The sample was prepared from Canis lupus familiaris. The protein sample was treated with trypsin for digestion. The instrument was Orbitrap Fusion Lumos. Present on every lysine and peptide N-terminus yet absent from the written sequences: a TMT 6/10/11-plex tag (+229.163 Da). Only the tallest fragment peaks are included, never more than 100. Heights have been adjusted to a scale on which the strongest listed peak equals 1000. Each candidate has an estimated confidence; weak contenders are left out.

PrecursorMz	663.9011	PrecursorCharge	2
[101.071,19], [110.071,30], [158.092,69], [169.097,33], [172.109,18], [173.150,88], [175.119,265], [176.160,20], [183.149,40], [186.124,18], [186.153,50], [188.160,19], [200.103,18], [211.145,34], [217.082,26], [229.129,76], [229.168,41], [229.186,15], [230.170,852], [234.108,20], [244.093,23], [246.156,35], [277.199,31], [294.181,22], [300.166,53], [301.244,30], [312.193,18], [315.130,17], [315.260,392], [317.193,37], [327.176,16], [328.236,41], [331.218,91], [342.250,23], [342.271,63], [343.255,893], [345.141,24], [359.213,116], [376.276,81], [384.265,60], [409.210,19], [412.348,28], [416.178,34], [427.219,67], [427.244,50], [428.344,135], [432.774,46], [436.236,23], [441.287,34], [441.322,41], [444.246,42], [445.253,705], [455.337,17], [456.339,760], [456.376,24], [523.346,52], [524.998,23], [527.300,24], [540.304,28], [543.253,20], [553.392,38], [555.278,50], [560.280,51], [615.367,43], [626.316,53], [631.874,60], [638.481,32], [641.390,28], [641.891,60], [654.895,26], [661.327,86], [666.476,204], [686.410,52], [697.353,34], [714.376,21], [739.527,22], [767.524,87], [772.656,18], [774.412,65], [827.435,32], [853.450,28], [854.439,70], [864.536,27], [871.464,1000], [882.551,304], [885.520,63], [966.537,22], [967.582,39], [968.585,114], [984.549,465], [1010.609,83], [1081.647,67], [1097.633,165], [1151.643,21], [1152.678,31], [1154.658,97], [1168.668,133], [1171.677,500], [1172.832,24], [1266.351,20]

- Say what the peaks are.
  101.071 Imm-Q, 158.092 y1-17, 172.109 internal QA-28, 175.119 y1, 183.149 internal LP-28, 200.103 internal QA, 211.145 internal LP, 217.082 internal TD, 229.129 y2-17, 230.170 tag ion, 244.093 internal DQ, 246.156 y2, 294.181 internal PLT-18, 300.166 y3-17, 312.193 internal PLT, 315.130 internal DQA, 315.260 a1, 317.193 y3, 343.255 b1, 345.141 internal TDQ, 416.178 internal TDQA, 427.219 internal PLTD, 427.244 y4-18, 428.344 a2, 436.236 y8^2, 445.253 y4, 456.339 b2, 543.253 y5-17, 553.392 b3, 555.278 internal PLTDQ, 560.280 y5, 626.316 internal PLTDQA, 638.481 a4, 654.895 prec-18^2, 661.327 y6, 666.476 b4, 739.527 a5, 767.524 b5, 774.412 y7, 853.450 y8-18, 854.439 y8-17, 864.536 b6-18, 871.464 y8, 882.551 b6, 966.537 y9-18, 984.549 y9, 1010.609 b7, 1081.647 b8, 1152.678 b9

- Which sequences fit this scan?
  1. LLPLTDQAAR, probability 0.99

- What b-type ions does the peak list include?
  b1, b2, b3, b4, b5, b6, b7, b8 and b9.